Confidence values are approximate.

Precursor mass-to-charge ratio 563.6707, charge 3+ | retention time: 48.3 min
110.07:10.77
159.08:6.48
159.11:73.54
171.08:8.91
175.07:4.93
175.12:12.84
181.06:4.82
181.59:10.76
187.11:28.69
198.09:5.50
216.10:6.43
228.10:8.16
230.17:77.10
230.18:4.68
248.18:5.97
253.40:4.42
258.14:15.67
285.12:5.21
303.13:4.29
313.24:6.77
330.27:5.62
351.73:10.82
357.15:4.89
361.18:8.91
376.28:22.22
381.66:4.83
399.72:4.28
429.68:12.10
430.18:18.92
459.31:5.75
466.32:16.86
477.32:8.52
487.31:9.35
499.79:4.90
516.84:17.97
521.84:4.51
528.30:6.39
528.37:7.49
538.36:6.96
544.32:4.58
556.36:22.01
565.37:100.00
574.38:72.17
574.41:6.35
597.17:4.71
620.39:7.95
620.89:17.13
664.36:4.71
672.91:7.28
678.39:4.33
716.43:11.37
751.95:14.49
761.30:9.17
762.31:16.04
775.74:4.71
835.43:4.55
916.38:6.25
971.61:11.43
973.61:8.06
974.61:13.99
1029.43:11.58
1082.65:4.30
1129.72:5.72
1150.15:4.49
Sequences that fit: {"SVASSQPTK[TMT6plex]PTK[TMT6plex]": "firm"}
PTMs: a TMT 6/10/11-plex tag on K9 and a TMT 6/10/11-plex tag on K12
Monoisotopic mass: 1687.9874 Da
Precursor error: +1.7 ppm
Share of listed intensity explained: 64%
Cleavages seen: 9 of 11
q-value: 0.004
Order not shown by the fragments: S1-V2, S5-Q6
Identified fragments:
565.37,y6(2+)
230.17,intact tag
159.11,a2
574.38,y3
187.11,b2
376.28,y1
556.36,y3-H2O
516.84,y5(2+)
620.89,y7-NH3(2+)
466.32,y4(2+)
258.14,b3
751.95,y10(2+)
716.43,y9(2+)
477.32,y2
620.39,y7-H2O(2+)
672.91,y8(2+)
159.08,internal AS
216.10,internal SQ
459.31,y2-H2O
198.09,internal SQ-H2O
285.12,internal SSQ-H2O
175.07,internal SS
303.13,internal SSQ

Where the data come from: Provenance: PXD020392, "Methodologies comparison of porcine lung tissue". Taxonomy: Sus scrofa domesticus. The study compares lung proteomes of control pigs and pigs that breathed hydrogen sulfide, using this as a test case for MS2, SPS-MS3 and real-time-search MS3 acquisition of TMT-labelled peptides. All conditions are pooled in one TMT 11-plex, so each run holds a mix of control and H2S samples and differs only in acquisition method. Sample conditions: material: lung tissue; tmt mix: control and hydrogen sulfide inhalation lung samples; fraction: fraction 4. The proteins were cleaved with trypsin. The measurements used Orbitrap Fusion Lumos as the mass spectrometer and HCD for fragmentation.